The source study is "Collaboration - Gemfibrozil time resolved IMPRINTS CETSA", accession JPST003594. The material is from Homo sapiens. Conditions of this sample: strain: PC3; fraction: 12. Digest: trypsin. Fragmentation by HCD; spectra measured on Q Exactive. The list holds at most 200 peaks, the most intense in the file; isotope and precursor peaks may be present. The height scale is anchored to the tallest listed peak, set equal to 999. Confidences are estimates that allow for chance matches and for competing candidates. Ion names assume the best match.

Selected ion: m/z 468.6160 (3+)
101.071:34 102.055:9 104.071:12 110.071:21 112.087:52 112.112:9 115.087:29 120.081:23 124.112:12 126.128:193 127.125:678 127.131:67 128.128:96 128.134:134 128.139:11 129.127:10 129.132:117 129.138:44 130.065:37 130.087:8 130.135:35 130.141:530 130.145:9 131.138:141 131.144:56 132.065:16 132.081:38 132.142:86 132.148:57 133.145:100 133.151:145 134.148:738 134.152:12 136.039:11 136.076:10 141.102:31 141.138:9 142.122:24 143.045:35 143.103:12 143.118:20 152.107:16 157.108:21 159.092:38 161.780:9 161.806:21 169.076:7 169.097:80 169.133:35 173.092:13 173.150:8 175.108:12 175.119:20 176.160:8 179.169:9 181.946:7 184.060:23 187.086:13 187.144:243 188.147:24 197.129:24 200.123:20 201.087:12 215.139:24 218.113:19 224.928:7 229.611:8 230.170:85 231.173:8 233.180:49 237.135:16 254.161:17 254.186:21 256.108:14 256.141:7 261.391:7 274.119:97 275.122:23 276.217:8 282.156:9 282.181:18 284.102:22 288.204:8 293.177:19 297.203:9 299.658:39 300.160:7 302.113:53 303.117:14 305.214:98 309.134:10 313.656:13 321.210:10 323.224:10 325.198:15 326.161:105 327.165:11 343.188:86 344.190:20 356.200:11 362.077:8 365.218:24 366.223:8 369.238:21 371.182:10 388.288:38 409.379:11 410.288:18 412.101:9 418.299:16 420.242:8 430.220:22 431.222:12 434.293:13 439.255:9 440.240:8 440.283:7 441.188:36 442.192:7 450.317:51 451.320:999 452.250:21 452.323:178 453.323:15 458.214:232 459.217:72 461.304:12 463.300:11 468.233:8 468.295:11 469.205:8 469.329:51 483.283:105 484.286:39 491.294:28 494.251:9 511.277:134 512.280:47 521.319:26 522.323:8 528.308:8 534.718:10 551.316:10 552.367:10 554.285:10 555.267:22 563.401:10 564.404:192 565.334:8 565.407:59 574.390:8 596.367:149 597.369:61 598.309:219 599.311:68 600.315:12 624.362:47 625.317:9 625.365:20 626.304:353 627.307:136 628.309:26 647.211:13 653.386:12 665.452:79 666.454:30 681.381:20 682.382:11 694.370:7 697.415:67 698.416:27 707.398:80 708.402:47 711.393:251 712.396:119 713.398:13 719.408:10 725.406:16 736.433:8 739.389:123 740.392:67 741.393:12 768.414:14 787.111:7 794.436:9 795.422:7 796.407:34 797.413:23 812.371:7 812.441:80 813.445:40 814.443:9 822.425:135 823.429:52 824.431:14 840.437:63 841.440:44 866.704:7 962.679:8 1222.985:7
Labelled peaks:
451.320 → y1 +K[TMTpro]
564.404 → y2 +I
665.452 → y3 +T
302.113 → b2 +DW
458.214 → b3 +R
229.611 → b3++
555.267 → b4 +P
626.304 → b5 +A
313.656 → b5++
739.389 → b6 +I
840.437 → b7 +T
434.293 → y1-NH3
284.102 → b2-H2O
441.188 → b3-NH3
822.425 → b7-H2O
274.119 → a2
430.220 → a3
598.309 → a5
711.393 → a6
812.441 → a7
141.102 → int PA-CO
169.097 → int PA
187.144 → int IT-CO
197.129 → int IT-H2O
215.139 → int IT
254.161 → int RP
282.181 → int PAI
325.198 → int RPA
343.188 → int WR
440.240 → int WRP
511.277 → int WRPA
112.087 → immonium R-NH3
159.092 → immonium W
305.214 → cleaved tag
126.128 → tag reporter
127.125 → tag reporter
127.131 → tag reporter
128.128 → tag reporter
128.134 → tag reporter
128.139 → tag reporter
129.127 → tag reporter
129.132 → tag reporter
129.138 → tag reporter
130.135 → tag reporter
130.141 → tag reporter
130.145 → tag reporter
131.138 → tag reporter
131.144 → tag reporter
132.142 → tag reporter
132.148 → tag reporter
133.145 → tag reporter
133.151 → tag reporter
134.148 → tag reporter
134.152 → tag reporter
188.147 → int IT-CO isotope
275.122 → a2 isotope
303.117 → b2 isotope
344.190 → int WR isotope
431.222 → a3 isotope
442.192 → b3-NH3 isotope
452.323 → y1 isotope
453.323 → y1 2nd isotope
459.217 → b3 isotope
512.280 → int WRPA isotope
565.407 → y2 isotope
599.311 → a5 isotope
600.315 → a5 2nd isotope
627.307 → b5 isotope
628.309 → b5 2nd isotope
666.454 → y3 isotope
712.396 → a6 isotope
713.398 → a6 2nd isotope
740.392 → b6 isotope
741.393 → b6 2nd isotope
813.445 → a7 isotope
814.443 → a7 2nd isotope
823.429 → b7-H2O isotope
824.431 → b7-H2O 2nd isotope
841.440 → b7 isotope
Best candidate: DWRPAITIK[TMTpro]
Chance of being right: 0.99
PTMs: a TMTpro tag on K9 | Elemental formula: C59[13C]7H107N15[15N]2O16 | Explained intensity: 77% | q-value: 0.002 | Protein match: SUMO-conjugating enzyme UBC9 (UBE2I, P63279) | Residues: 102-110 | Organism: Homo sapiens